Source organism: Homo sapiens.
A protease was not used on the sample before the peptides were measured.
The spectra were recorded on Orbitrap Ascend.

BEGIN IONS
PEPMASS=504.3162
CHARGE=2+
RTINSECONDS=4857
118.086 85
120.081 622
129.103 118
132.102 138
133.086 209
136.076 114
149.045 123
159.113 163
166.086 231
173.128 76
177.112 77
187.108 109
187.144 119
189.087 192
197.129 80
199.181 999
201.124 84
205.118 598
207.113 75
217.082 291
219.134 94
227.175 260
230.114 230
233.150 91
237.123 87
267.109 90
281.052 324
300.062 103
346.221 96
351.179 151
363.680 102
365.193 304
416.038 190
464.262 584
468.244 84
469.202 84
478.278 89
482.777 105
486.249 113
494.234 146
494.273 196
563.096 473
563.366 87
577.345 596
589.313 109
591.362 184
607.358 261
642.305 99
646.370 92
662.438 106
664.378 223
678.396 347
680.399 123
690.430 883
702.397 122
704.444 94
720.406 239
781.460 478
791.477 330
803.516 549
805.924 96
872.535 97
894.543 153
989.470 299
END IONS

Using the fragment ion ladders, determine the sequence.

With m/z 504.3162 and charge 2+, the precursor has a neutral mass of 1006.618 Da.

y series read C-terminus first; origin at water plus a proton (19.018):
y1 118.086: +99.068 = V
y2 205.118: +87.032 = S
y? 781.460: +576.342 = a gap that this step does not resolve
y? 894.543: +113.083 = L/I
Gap between the last y ion and the whole peptide (MH+): 113.08 = L/I

Beginning at a proton (1.007), read the b ions from the N-terminus:
b2 227.175: +226.168 = tentatively L/I + L/I
b? 591.362: +364.187 = a gap that this step does not resolve
b? 690.430: +99.068 = V
b? 803.516: +113.086 = L/I
Step from the final b ion to the whole peptide (MH+ - H2O): 186.10 = a gap (could be W, or S + V, in either order)

Putting the steps together: LL<364.187>VLSV. This is not a full sequence. Mass does not tell L from I, so L stands for either.

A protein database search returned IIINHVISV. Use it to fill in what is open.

- INH: calculated 364.186, observed 364.187
Peptide mass: 1006.618 Da (calculated).

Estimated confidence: high, 99%
Ion assignments: 118.086 [y1], 187.108 [y2-H2O], 199.181 [a2], 205.118 [y2], 227.175 [b2], 351.179 [internal NHV], 365.193 [internal INH], 464.262 [internal INHV], 478.278 [internal IINH], 563.366 [a5], 591.362 [b5], 662.438 [a6], 690.430 [b6], 781.460 [y7], 803.516 [b7], 872.535 [b8-H2O], 894.543 [y8]